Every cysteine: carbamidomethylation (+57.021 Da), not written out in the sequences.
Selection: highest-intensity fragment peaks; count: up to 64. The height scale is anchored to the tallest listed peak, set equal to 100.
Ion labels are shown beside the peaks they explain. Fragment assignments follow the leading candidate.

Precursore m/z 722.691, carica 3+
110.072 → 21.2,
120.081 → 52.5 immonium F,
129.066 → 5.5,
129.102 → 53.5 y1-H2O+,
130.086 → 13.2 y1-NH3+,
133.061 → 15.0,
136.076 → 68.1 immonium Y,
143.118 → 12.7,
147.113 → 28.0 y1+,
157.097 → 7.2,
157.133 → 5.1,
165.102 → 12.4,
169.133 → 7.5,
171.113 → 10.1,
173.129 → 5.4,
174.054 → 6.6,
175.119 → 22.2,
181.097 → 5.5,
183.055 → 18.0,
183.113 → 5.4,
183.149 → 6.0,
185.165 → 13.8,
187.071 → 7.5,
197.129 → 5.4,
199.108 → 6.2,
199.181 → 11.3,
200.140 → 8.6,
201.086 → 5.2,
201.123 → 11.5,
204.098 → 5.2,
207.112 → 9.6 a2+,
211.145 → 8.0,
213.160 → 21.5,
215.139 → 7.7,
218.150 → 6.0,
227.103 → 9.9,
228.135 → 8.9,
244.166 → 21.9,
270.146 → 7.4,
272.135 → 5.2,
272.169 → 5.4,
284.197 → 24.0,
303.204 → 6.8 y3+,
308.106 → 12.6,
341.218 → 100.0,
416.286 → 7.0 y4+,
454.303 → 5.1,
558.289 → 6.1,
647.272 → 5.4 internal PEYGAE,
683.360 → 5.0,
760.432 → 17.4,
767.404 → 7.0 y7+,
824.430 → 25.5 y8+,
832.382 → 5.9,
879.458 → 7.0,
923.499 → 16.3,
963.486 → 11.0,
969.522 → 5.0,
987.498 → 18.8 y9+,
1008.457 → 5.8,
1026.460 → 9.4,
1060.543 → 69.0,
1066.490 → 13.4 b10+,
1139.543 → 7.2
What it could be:
1) SFKPEYGAEGIYGGYMLGVK: 0.85
Mods: none
Molecular formula: C101H148N22O29S
Calculated mass: 2165.0503 Da
Share of listed intensity explained: 32%

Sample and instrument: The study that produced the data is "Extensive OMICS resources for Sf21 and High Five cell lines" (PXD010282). The study covers Spodoptera frugiperda and Trichoplusia ni. Conditions of this sample: strain: Sf21; material: cells; extract: tryptic peptides, high pH reversed-phase prefractionated; method: MaxQuant Andromeda peak list, HCD FTMS. The enzyme used for digestion was trypsin. Multiply charged fragments may be listed at their singly charged m/z, since the data were charge-deconvoluted.